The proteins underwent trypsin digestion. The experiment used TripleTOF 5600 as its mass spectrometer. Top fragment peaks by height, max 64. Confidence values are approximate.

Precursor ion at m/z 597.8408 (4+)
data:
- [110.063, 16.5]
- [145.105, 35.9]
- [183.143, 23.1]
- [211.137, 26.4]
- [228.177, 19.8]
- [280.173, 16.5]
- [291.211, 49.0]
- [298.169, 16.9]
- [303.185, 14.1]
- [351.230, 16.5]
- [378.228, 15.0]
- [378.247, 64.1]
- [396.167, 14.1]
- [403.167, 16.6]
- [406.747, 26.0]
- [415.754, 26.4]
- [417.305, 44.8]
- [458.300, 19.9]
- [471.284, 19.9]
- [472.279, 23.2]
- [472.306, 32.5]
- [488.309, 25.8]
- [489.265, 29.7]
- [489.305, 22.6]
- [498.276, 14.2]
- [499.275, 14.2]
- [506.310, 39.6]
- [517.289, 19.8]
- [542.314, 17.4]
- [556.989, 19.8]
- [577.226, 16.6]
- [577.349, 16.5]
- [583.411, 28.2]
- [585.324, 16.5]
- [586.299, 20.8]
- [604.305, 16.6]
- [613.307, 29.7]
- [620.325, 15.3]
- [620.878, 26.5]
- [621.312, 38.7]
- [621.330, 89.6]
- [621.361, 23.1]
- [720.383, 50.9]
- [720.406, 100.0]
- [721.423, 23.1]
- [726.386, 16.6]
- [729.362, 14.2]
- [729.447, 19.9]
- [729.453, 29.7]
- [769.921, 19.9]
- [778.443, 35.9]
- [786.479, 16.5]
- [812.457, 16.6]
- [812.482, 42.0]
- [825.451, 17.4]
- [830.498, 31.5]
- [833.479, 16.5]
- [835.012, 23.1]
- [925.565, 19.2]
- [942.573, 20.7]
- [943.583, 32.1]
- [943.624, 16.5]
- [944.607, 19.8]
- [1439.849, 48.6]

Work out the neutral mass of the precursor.
Taking the proton mass 1.00728 off the m/z and then multiplying by 4 gives 2387.334 Da.

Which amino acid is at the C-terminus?
Lysine, symbol K.

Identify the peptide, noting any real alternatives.
(itraq4)-K(itraq4)PSQTIPLSSNNLVDQSK(itraq4) (prob. 99%)

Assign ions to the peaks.
y1 at 291.21, y2 at 378.25, y3 at 506.31, y4 at 621.33, y5 at 720.41, y6 at 833.48, b1 at 417.31, b4 at 729.45, b5 at 830.50, b5++ at 415.75, b6 at 943.58, b9++ at 620.88, b11++ at 721.42, b12++ at 778.44, y4-NH3 at 604.31, b5-H2O at 812.48, b5-H2O++ at 406.75, b6-H2O at 925.57, b12-NH3++ at 769.92

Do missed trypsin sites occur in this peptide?
None present.

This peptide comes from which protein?
Phospholipase-like protein (PEARLI 4) family protein (At4g35110, A0A5S9XYT3), residues 143 to 160 (not unique: other genes encoding it, 2).

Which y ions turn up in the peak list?
y1, y2, y3, y4, y5 and y6.